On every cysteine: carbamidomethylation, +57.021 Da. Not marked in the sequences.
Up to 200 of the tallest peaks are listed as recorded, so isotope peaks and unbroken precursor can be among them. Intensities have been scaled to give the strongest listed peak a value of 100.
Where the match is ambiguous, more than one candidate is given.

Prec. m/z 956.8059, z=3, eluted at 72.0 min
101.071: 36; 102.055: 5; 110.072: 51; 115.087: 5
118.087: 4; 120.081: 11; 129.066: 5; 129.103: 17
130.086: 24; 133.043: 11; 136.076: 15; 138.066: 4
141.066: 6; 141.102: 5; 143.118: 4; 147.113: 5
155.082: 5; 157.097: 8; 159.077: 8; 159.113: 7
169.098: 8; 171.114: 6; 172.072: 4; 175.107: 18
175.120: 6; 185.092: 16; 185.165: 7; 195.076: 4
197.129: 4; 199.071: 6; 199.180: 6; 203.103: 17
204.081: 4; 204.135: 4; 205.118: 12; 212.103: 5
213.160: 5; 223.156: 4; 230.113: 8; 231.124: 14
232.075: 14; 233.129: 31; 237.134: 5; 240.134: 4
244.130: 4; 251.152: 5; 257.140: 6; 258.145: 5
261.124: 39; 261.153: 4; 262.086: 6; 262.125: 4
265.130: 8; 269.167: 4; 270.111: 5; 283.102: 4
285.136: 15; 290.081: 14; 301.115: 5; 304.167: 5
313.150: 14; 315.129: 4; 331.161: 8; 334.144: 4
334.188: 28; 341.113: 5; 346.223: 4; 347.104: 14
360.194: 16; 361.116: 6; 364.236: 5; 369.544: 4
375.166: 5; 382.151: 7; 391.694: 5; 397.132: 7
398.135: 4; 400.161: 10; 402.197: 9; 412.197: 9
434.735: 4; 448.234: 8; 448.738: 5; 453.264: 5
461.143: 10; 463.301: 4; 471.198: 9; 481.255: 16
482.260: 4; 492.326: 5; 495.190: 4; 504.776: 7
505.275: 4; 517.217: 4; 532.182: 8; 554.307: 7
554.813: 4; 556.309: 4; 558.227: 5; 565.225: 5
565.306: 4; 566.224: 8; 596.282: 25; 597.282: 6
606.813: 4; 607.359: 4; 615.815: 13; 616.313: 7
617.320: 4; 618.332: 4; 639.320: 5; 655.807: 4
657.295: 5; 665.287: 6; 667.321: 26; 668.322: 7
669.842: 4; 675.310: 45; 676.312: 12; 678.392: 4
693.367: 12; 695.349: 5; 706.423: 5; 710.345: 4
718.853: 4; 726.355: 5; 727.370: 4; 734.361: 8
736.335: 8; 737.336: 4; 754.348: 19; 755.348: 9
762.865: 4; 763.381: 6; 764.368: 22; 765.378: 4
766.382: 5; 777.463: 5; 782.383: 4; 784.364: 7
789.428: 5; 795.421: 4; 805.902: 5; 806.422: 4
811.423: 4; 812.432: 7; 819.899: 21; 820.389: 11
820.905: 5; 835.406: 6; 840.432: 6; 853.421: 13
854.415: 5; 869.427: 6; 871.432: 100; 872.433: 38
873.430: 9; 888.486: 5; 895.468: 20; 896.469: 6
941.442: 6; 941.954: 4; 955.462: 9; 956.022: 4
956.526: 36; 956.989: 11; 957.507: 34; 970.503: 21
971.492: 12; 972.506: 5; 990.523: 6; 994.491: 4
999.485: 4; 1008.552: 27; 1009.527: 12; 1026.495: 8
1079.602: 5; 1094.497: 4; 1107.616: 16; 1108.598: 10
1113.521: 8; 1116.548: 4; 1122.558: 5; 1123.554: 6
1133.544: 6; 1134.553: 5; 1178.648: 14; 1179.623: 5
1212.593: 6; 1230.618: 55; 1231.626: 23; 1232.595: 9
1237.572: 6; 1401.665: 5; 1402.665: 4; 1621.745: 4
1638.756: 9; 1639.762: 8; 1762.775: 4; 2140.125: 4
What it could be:
- TTQAN(deam)KHIIVACEGNPYVPVHFDASV, fairly high
Formula: C127H194N34O40S
Precursor error: +1.6 ppm
Explained intensity: 65%
Cleavages seen: 19 of 25
Measured neutral mass: 2867.396 Da
Peak labels: y8 = 871.432; y11 = 1230.618; imm(H) = 110.072; y6 = 675.310; int. PY = 261.124; y8 13C = 872.433; imm(Q) = 101.071; int. PY-CO = 233.129; int. PVH = 334.188; b9 = 1008.552; int. PVHFDA = 667.321; int. PVHFD = 596.282; y11 13C = 1231.626; b7-H2O = 764.368; y9 = 970.503; b15 2+ = 819.899; b8 = 895.468; a2 = 175.107; b2 = 203.103; b10 = 1107.616; b2-H2O = 185.092; int. PYV = 360.194; int. PVHF = 481.255; int. HF = 285.136; imm(Y) = 136.076; b11 = 1178.648; int. CEG = 347.104; int. AC = 232.075; int. CE = 290.081; b3-H2O = 313.150; y8-H2O = 853.421; y11 2+ = 615.815; y2 = 205.118; y6 13C = 676.312; int. PYVPVH = 693.367; imm(F) = 120.081; imm(C(cam)) = 133.043; int. HFD = 400.161; int. CEGN = 461.143; y8 13C2 = 873.430; int. HFDA = 471.198; b4 = 402.197; int. AS = 159.077; b13 2+ = 734.361; b3 = 331.161; int. TQ = 230.113; b8 2+ = 448.234; int. IV-CO = 185.165; b10 2+ = 554.307; y11 2+ 13C = 616.313; int. PVHFDA 13C = 668.322; b9 2+ = 504.776; y10 = 1133.544; int. ACE = 361.116; int. VA = 171.114; int. CE-CO = 262.086; b8 13C = 896.469; int. PVHFD 13C = 597.282; y11-H2O = 1212.593; int. AS-H2O = 141.066; int. HF-CO = 257.140; b17-NH3 2+ = 941.442; b9-H2O = 990.523; int. NP = 212.103; int. IV = 213.160; int. EGN = 301.115; y13 = 1401.665; int. HII = 364.236; y6-H2O = 657.295; int. NPY = 375.166; b7 2+ = 391.694; int. HI = 251.152; int. VH = 237.134; y10 13C = 1134.553; imm(E) = 102.055; y3-H2O = 258.145; int. KHII = 492.326; b8 2+ 13C = 448.738; int. VP = 197.129; y1 = 118.087; int. HIIV = 463.301; y13 13C = 1402.665; int. AC-CO = 204.081; int. PVHF 13C = 482.260; b10 2+ 13C = 554.813; int. QAN(deam) = 315.129; int. N(deam)K = 244.130; int. EGN-H2O = 283.102; int. PY 13C = 262.125; int. VA-CO = 143.118; b18 2+ = 999.485; b5 = 517.217; b7 = 782.383; b7-H2O 13C = 765.378; b15-NH3 = 1621.745; b12 2+ = 669.842; b14 2+ = 762.865; int. GN = 172.072; y11-H2O 2+ = 606.813; b9 2+ 13C = 505.275; int. HI-CO = 223.156; int. PYVPV = 556.309

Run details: The study covers Escherichia coli and Homo sapiens. Sample details: strain: HEK-293; material: cells; method: Q Exactive, data-dependent HCD, unlabeled. Proteolysis was carried out with trypsin. Fragmentation | HCD.